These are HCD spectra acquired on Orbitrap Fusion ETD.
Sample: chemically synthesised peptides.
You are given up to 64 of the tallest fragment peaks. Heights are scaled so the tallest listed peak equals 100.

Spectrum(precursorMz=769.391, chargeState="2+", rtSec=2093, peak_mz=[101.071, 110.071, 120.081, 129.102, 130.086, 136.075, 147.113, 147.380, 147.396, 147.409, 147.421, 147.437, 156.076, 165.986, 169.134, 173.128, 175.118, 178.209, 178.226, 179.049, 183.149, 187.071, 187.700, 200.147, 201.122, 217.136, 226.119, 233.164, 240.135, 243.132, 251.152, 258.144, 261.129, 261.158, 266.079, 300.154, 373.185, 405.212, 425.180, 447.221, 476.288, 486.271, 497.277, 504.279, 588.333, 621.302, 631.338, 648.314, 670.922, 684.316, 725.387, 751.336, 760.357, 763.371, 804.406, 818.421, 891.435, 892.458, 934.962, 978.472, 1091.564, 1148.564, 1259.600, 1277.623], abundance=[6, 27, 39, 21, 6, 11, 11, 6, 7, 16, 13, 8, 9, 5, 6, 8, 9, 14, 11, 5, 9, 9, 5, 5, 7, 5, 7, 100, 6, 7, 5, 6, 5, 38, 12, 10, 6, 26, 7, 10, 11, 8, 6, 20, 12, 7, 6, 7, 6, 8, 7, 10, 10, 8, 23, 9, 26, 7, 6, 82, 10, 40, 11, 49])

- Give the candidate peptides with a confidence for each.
  FIEGLSSTDAEQLK (confidence 99%)

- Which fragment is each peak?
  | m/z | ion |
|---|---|
| 233.164 | a2 |
| 978.472 | y9 |
| 1277.623 | y12 |
| 1148.564 | y11 |
| 120.081 | F immonium |
| 261.158 | b2 |
| 891.435 | y8 |
| 804.406 | y7 |
| 129.102 | y1-H2O |
| 588.333 | y5 |
| 147.113 | y1 |
| 1259.600 | y12-H2O |
| 447.221 | b4 |
| 1091.564 | y10 |
| 300.154 | int IEG |
| 187.071 | int EG |
| 173.128 | int LS-CO |
| 243.132 | int IE |
| 201.122 | int LS |
| 258.144 | int GLS |
| 240.135 | int GLS-H2O |
| 101.071 | Q immonium |
| 130.086 | y1-NH3 |

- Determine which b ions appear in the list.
  b2 and b4.

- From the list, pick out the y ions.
  y1, y5, y7, y8, y9, y10, y11 and y12.